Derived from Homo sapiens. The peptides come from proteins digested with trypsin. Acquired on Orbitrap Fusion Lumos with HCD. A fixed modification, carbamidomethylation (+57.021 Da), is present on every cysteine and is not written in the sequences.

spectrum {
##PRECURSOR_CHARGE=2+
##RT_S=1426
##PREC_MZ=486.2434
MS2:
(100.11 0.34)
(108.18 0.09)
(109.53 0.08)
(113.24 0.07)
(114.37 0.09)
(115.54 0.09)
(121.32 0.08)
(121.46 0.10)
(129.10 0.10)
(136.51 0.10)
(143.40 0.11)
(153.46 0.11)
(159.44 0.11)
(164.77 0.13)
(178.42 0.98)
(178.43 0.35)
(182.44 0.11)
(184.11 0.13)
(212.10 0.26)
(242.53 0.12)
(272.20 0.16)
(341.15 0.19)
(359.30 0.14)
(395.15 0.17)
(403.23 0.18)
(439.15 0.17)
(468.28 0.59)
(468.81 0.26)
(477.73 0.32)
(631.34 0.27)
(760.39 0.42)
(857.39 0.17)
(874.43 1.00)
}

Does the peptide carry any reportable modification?
No, nothing to report.

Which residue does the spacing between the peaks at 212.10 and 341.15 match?
The interval measures 129.05 and matches glutamate (E), residue mass 129.04.

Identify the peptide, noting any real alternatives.
1. PNEDIVER (very likely, 95%)

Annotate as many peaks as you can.
874.43 y7+, 760.39 y6+, 477.73 p-NH3++, 631.34 y5+, 212.10 b2+, 341.15 b3+, 403.23 y3+, 439.15 b4-NH3+, 857.39 y7-NH3+, 184.11 a2+

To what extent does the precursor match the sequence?
The calculated value is m/z 486.2433, and the resulting error is +0.3 ppm.